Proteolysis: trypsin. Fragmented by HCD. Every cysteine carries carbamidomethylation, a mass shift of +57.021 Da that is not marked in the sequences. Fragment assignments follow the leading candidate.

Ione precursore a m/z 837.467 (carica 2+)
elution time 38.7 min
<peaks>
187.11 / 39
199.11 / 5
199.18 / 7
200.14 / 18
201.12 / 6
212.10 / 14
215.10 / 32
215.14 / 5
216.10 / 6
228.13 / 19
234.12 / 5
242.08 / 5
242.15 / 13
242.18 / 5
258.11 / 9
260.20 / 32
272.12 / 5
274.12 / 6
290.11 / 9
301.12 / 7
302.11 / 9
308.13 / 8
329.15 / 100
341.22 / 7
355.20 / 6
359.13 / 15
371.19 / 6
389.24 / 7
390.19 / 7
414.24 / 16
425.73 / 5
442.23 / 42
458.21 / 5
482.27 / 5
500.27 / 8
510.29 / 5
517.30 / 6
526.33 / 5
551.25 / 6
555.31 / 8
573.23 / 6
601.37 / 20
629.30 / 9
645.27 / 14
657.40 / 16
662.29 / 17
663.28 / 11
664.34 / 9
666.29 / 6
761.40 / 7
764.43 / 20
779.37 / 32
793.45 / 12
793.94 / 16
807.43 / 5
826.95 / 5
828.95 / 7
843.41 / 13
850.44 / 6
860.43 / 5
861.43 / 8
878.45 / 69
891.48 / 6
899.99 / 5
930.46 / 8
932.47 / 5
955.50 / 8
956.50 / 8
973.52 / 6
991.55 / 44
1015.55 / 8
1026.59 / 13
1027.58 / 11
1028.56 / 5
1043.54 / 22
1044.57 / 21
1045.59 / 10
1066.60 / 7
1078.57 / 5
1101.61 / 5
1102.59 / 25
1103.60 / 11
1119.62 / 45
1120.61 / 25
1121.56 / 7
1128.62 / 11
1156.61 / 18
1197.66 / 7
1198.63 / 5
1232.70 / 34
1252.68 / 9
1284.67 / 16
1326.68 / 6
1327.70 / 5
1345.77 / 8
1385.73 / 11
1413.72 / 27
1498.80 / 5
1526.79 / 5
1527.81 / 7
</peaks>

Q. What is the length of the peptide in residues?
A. 15 amino acid residues.

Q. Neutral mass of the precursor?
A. 1672.919 Da, found by subtracting 1.00728 from the m/z and multiplying the difference by 2.

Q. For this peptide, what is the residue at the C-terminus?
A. Lysine, written K.

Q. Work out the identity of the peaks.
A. {"a2": 187.11, "b2": 215.10, "y2": 260.20, "b3": 329.15, "NLL internal": 341.22, "a4": 414.24, "b4": 442.23, "b5": 555.31, "y6": 601.37, "y7": 764.43, "precursor-NH3^2": 828.95, "y9": 991.55, "y10-NH3": 1102.59, "y10": 1119.62, "y11": 1232.70, "b14": 1527.81}

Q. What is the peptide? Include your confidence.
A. DVNLLQLNYGGNLIK (confidence 99%)

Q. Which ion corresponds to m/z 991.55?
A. The peak at m/z 991.55 belongs to y9, i.e. the last 9 residues (LNYGGNLIK), charge 1+.